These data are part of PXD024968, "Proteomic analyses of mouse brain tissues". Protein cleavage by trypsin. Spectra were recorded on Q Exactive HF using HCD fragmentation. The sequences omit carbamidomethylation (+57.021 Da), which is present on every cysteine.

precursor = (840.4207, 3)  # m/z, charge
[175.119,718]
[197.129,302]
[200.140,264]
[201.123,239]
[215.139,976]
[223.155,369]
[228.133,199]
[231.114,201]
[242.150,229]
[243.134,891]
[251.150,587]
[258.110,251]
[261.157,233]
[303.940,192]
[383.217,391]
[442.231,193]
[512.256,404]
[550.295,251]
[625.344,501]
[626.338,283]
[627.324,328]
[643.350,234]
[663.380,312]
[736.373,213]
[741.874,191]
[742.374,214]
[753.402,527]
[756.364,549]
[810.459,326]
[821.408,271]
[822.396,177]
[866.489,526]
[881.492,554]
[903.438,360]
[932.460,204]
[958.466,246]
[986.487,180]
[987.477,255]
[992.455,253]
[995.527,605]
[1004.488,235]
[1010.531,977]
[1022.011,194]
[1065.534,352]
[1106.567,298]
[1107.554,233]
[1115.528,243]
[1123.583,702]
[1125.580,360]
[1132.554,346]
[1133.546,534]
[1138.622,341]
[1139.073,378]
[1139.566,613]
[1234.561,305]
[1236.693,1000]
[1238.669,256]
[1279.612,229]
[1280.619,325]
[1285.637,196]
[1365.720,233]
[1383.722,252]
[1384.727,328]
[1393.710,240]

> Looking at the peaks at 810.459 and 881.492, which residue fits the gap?
The residue mass of alanine (A) is 71.037, which matches the gap of 71.033.

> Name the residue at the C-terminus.
R = arginine.

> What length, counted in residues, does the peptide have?
20 amino acid residues.

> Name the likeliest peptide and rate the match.
IEFSKEQQEDFKEAFLLFDR, almost certain

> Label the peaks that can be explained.
1010.531	y8
215.139	a2
243.134	b2
175.119	y1
1139.566	y18 2+ M+1
881.492	y7
1139.073	y18 2+
1065.534	y17 2+
1138.622	y9
1384.727	y11-NH3 M+1
810.459	y6
663.380	y5
1234.561	b10
1106.567	b18-H2O 2+
1383.722	y11-NH3
550.295	y4
643.350	y10 2+
1022.011	y16 2+
Likely co-fragmented peptide: HLNYVEFTQFLQELQLEHAR (3+, m/z 839.10): b2 251.150, y3 383.217, y4 512.256, y5 625.344, b5 627.324, y6 753.402, b6 756.364, y7 866.489, b7 903.438, y8 995.527, b8 1004.488, y9 1123.583, b10 1279.612